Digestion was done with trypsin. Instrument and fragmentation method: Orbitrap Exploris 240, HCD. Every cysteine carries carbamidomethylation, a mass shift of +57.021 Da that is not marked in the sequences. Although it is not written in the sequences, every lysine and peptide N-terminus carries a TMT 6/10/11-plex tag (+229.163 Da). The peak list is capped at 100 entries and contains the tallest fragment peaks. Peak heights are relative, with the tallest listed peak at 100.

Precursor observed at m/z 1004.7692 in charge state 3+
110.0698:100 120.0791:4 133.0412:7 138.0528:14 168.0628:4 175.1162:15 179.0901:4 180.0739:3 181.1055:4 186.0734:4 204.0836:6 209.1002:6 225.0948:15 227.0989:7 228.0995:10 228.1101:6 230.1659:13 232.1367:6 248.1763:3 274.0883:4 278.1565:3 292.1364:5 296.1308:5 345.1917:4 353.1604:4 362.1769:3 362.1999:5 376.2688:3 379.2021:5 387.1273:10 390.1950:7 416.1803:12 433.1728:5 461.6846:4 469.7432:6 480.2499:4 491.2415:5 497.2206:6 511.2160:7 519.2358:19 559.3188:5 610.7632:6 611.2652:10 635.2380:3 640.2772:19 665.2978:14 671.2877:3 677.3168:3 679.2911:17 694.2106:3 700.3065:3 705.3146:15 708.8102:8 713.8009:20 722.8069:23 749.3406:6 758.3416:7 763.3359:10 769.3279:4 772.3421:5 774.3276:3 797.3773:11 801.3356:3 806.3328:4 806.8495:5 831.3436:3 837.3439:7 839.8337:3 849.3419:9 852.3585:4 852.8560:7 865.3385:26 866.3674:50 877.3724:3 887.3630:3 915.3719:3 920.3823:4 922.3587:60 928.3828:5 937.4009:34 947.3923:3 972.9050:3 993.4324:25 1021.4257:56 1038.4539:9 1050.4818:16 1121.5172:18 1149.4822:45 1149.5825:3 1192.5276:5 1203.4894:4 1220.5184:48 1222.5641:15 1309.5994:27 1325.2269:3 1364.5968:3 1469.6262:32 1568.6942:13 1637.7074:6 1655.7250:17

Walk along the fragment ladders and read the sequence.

Precursor neutral mass is 3011.286 Da (m/z 1004.7692, charge state 3+).

The y series is read from the C-terminus and starts from water plus a proton (19.018):
y1 175.1162: +156.0984 = R
y2 232.1367: +57.0205 = G
y3 379.2021: +147.0654 = F
y4 480.2499: +101.0478 = T
y5 640.2772: +160.0273 = C(+57.02)
y7 866.3674: +226.0902 = a gap consistent with E + P
y8 937.4009: +71.0335 = A
y9 1050.4818: +113.0809 = L/I
y10 1121.5172: +71.0354 = A
y11 1222.5641: +101.0469 = T
y12 1309.5994: +87.0353 = S
y13 1469.6262: +160.0268 = C(+57.02)
y14 1568.6942: +99.0680 = V
y15 1655.7250: +87.0308 = S
Last y ion to MH+: 1356.57 = an unassigned stretch

b-ion series, N-terminus onward, starting at 1.007 (a proton):
b1 390.1950: +389.1877 = C(+57.02) with the terminal +229.16
b2 519.2358: +129.0408 = E
b3 705.3146: +186.0788 = W
b4 865.3385: +160.0239 = C(+57.02)
b5 922.3587: +57.0202 = G
b6 1021.4257: +99.0670 = V
b7 1149.4822: +128.0565 = Q
b8 1220.5184: +71.0362 = A

From b 1220.5184, y 1655.7250 and the neutral mass: 137.06 = H

Together the steps give CEWCGVQAHSVCSTALA<226.0902>CTFGR, with each open stretch written as its mass. Leu and Ile weigh the same, so both are written L.

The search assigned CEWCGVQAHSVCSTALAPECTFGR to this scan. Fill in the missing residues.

PE weighs 226.095, for the gap of 226.0902.
Its calculated mass is 3011.335 Da, and the precursor gives 3011.286.

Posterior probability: 0.99
Interpreted peaks:
m/z 110.0698: Imm-H
m/z 120.0791: Imm-F
m/z 133.0412: Imm-C(cam)
m/z 175.1162: y1
m/z 181.1055: internal AH-CO
m/z 209.1002: internal AH
m/z 225.0948: internal HS
m/z 227.0989: internal PE
m/z 230.1659: tag ion
m/z 232.1367: y2
m/z 296.1308: internal AHS
m/z 362.1769: y3-NH3
m/z 362.1999: a1
m/z 379.2021: y3
m/z 387.1273: internal PEC
m/z 390.1950: b1
m/z 480.2499: y4
m/z 491.2415: a2
m/z 519.2358: b2
m/z 635.2380: internal PECTF
m/z 640.2772: y5
m/z 677.3168: a3
m/z 679.2911: b9++
m/z 705.3146: b3
m/z 713.8009: b10-H2O++
m/z 722.8069: b10++
m/z 763.3359: b11-H2O++
m/z 772.3421: b11++
m/z 837.3439: a4
m/z 849.3419: y7-NH3
m/z 852.3585: b12++
m/z 852.8560: b12++ M+1
m/z 865.3385: b4
m/z 866.3674: y7
m/z 887.3630: b13-NH3++
m/z 920.3823: y8-NH3
m/z 922.3587: b5
m/z 937.4009: y8
m/z 972.9050: b15-H2O++
m/z 993.4324: a6
m/z 1021.4257: b6
m/z 1038.4539: b16++
m/z 1050.4818: y9
m/z 1121.5172: y10
m/z 1149.4822: b7
m/z 1192.5276: a8
m/z 1203.4894: b8-NH3
m/z 1220.5184: b8
m/z 1222.5641: y11
m/z 1309.5994: y12
m/z 1469.6262: y13
m/z 1568.6942: y14
m/z 1637.7074: y15-H2O
m/z 1655.7250: y15